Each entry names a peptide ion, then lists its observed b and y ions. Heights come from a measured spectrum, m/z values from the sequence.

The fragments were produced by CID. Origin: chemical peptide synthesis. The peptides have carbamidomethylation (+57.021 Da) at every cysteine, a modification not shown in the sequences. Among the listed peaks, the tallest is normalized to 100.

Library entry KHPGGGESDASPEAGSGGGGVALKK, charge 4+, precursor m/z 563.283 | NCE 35
266.161 6 b2
267.643 1 b6++
332.164 7 b7++
336.724 1 y7++
375.680 5 b8++
388.292 1 y3
393.745 2 y9++
409.895 42 y14+++
433.194 15 b9++
437.261 2 y10++
438.905 10 y15+++
459.329 5 y4
465.772 3 y11++
468.712 14 b10++
477.257 2 b5
501.291 7 y12++
512.228 29 b11++
526.897 3 b18+++
529.937 5 y18+++
534.278 1 b6
614.338 100 y14++
615.419 16 y6
625.276 3 b13++
657.854 42 y15++
659.308 10 b23+++
660.794 2 b14++
662.324 62 y23+++
663.321 14 b7
672.440 2 y7
689.305 1 b15++
693.373 31 y16++
702.007 4 b24+++
708.010 3 y24+++
729.462 1 y8
732.821 1 b16++
750.353 2 b8
750.886 17 y17++
786.483 3 y9
794.402 18 y18++
846.864 2 b20++
865.380 2 b9
930.537 1 y11
936.417 4 b10
988.459 1 b23++
1023.449 5 b11

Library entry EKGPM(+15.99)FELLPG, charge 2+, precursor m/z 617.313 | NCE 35
173.092 2 y2
286.176 3 y3
528.303 3 y5
531.270 7 b9++
559.254 3 b5
579.797 10 b10++
675.371 2 y6
706.323 2 b6
835.365 2 b7
948.450 5 b8
976.481 3 y9
1061.534 100 b9

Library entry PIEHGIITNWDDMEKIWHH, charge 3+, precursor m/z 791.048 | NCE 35
293.136 1 y2
324.179 5 b6++
340.187 4 b3
360.701 2 y5++
380.721 1 b7++
425.222 2 y6++
431.245 1 b8++
477.246 6 b4
479.215 7 y3
488.267 2 b9++
490.742 6 y7++
534.267 5 b5
548.256 10 y8++
581.306 3 b10++
592.299 10 y4
605.769 5 y9++
647.351 14 b6
696.333 12 b12++
698.809 7 y10++
720.394 14 y5
755.830 17 y11++
760.435 27 b7
761.853 15 b13++
806.354 9 y12++
826.375 8 b14++
849.437 9 y6
861.483 6 b8
862.896 21 y13++
890.422 8 b15++
919.438 14 y14++
946.964 7 b16++
947.949 39 y15++
975.526 10 b9
980.477 5 y7
1016.478 40 y16++
1040.004 17 b17++
1081.000 26 y17++
1095.504 8 y8
1108.533 100 b18++
1137.542 2 y18++
1161.605 3 b10
1210.531 6 y9
1276.632 5 b11
1391.659 6 b12
1396.610 1 y10
1522.699 1 b13

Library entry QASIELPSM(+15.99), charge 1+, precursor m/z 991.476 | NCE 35
350.138 100 y3
400.219 1 b4
463.222 43 y4
529.262 9 b5
592.265 9 y5
642.346 77 b6
705.349 6 y6
739.398 4 b7
792.381 9 y7
826.430 15 b8

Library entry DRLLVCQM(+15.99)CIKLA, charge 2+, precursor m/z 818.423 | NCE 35
272.135 1 b2
331.234 5 y3
385.219 1 b3
444.318 2 y4
498.303 8 b4
516.752 3 b8++
569.775 4 y9++
597.372 29 b5
604.349 3 y5
653.309 6 b10++
682.859 3 y11++
717.357 6 b11++
751.384 6 y6
757.403 8 b6
760.909 35 y12++
773.899 100 b12++
879.443 1 y7
885.461 6 b7
1032.496 7 b8
1039.473 7 y8
1138.542 3 y9
1192.527 5 b9
1305.611 33 b10
1433.706 2 b11

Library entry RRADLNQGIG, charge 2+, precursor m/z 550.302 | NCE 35
189.123 1 y2
246.145 1 y3
313.210 12 b2
363.704 8 b6++
374.203 5 y4
384.247 5 b3
427.733 16 b7++
456.244 35 b8++
472.251 2 y9++
488.246 3 y5
499.274 100 b4
512.786 36 b9++
601.330 15 y6
612.358 4 b5
726.401 4 b6
911.481 2 b8
943.496 2 y9

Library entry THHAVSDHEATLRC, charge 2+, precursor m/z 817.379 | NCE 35
239.114 3 b2
335.150 2 y2
376.173 7 b3
447.210 7 b4
448.234 2 y3
544.743 2 y9++
546.278 8 b5
549.281 6 y4
594.277 2 y10++
620.318 12 y5
629.796 2 y11++
633.310 2 b6
698.325 100 y12++
728.358 13 b13++
748.337 18 b7
749.361 10 y6
766.855 6 y13++
885.396 3 b8
886.420 34 y7
1001.447 8 y8
1014.439 7 b9
1085.476 3 b10
1088.479 35 y9
1187.547 26 y10
1258.584 26 y11
1395.643 14 y12

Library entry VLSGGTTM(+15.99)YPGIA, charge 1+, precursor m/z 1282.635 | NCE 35
515.282 2 b6
520.277 3 y5
667.312 3 y6
763.365 7 b8
768.360 2 y7
926.429 47 y9
983.450 6 y10
1023.482 3 b10
1070.482 11 y11
1080.503 7 b11
1183.566 2 y12
1193.587 100 b12

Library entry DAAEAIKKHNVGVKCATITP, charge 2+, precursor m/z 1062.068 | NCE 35
458.188 3 b5
712.888 2 y13++
790.413 6 y7
811.428 4 b15++
827.462 7 b8
846.946 12 b16++
868.996 2 y16++
897.470 3 b17++
946.503 29 y9
954.012 43 b18++
964.521 2 b9
969.035 2 y18++
1004.536 100 b19++
1045.571 8 y10
1078.564 2 b10
1159.614 5 y11
1177.632 7 b11
1296.673 6 y12
1333.722 8 b13
1424.768 4 y13
1461.817 2 b14
1552.863 3 y14

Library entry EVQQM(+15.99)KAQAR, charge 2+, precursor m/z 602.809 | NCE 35
246.156 17 y2
357.177 8 b3
374.215 33 y3
416.205 17 b7++
445.252 67 y4
480.234 100 b8++
488.753 50 y8++
538.287 83 y9++
573.347 42 y5
720.382 33 y6
831.403 17 b7
848.441 42 y7
959.461 8 b8
976.499 17 y8

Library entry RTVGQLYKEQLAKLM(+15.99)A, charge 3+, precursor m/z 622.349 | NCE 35
237.090 9 y2
258.156 4 b2
350.174 12 y3
357.224 5 b3
395.728 5 y7++
414.246 9 b4
460.250 5 y8++
473.777 2 b8++
478.269 21 y4
524.297 25 y9++
538.298 86 b9++
542.305 30 b5
549.307 48 y5
602.328 89 b10++
605.829 5 y10++
655.389 61 b6
658.870 27 b11++
662.391 38 y6
694.388 14 b12++
726.400 4 y12++
758.436 66 b13++
790.449 29 y7
804.445 2 y14++
814.978 66 b14++
818.452 100 b7
854.969 14 y15++
919.492 32 y8
946.547 29 b8
1047.587 9 y9
1075.589 4 b9

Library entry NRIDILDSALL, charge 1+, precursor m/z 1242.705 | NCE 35
499.262 22 b4
612.346 4 b5
725.430 5 b6
840.457 100 b7
927.489 2 b8
998.527 3 b9
1111.611 8 b10
1128.662 1 y10

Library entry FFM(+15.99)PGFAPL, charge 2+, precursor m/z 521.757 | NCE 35
229.155 36 y2
295.144 4 b2
300.192 76 y3
442.180 30 b3
447.260 20 y4
504.282 66 y5
539.232 30 b4
601.334 34 y6
743.322 100 b6
748.370 1 y7
814.359 47 b7
911.412 14 b8

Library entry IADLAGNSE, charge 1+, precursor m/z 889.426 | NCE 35
300.155 35 b3
349.135 3 y3
406.157 10 y4
413.239 13 b4
477.194 44 y5
484.277 92 b5
541.298 37 b6
590.278 31 y6
655.341 100 b7
705.305 53 y7
742.373 98 b8